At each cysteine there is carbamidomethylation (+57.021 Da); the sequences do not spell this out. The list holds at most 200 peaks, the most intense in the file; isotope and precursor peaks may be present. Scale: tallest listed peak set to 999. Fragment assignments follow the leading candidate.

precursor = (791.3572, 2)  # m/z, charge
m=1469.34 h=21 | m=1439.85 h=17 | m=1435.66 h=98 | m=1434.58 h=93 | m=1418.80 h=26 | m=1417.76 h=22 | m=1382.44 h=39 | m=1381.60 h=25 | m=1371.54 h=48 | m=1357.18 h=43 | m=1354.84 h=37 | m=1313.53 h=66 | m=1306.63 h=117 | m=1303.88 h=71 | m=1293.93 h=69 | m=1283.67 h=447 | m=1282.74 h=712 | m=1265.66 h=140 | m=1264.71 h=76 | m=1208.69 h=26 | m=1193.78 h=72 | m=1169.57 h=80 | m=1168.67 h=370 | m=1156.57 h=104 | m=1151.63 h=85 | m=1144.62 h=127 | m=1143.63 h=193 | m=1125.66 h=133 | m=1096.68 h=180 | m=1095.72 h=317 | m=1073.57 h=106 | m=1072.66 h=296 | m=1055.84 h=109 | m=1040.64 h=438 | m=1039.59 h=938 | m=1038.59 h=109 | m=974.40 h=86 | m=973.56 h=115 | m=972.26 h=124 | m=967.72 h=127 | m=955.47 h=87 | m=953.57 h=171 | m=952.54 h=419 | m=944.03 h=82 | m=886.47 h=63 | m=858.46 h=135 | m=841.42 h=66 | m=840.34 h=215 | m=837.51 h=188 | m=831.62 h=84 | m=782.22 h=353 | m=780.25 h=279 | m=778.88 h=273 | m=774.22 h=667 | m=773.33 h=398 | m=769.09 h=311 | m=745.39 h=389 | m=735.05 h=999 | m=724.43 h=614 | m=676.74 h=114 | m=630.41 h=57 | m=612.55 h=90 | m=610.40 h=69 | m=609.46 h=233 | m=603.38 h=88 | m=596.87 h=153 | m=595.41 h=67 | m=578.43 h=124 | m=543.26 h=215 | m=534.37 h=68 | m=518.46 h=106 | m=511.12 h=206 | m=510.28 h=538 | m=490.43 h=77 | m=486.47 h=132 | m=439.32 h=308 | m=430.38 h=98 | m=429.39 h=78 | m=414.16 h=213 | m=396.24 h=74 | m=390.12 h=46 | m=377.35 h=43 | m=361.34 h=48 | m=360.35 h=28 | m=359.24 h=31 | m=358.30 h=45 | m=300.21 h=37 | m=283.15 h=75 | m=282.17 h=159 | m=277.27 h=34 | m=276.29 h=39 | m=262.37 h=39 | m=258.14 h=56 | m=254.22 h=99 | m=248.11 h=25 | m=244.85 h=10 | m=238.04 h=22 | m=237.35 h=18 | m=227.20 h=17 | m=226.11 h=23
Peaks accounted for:
mz,ion
276.29,y2
439.32,y3
510.28,y4
609.46,y5
724.43,y6
837.51,y7
952.54,y8
1039.59,y9
1168.67,y10
1282.74,y11
735.05,y12++
300.21,b2
414.16,b3
543.26,b4
630.41,b5
745.39,b6
858.46,b7
973.56,b8
1072.66,b9
1143.63,b10
1306.63,b11
1435.66,b12
258.14,y2-H2O
1151.63,y10-NH3
1264.71,y11-H2O
1265.66,y11-NH3
282.17,b2-H2O
396.24,b3-H2O
955.47,b8-H2O
1125.66,b10-H2O
1417.76,b12-H2O
1418.80,b12-NH3
782.22,p-H2O++
511.12,y4 M+1
610.40,y5 M+1
953.57,y8 M+1
974.40,b8 M+1
1040.64,y9 M+1
1073.57,b9 M+1
1144.62,b10 M+1
1169.57,y10 M+1
1283.67,y11 M+1
Leading candidate: [+42.0106]-AWNESDLDVAYEK
Confidence: medium

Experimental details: The sample originates from Homo sapiens. Recorded for this sample: strain: MCF-7; material: cells; extract: immunoprecipitate, in-gel trypsin digest. Cleavage enzyme: trypsin. Fragment tolerance: 0.5 m/z.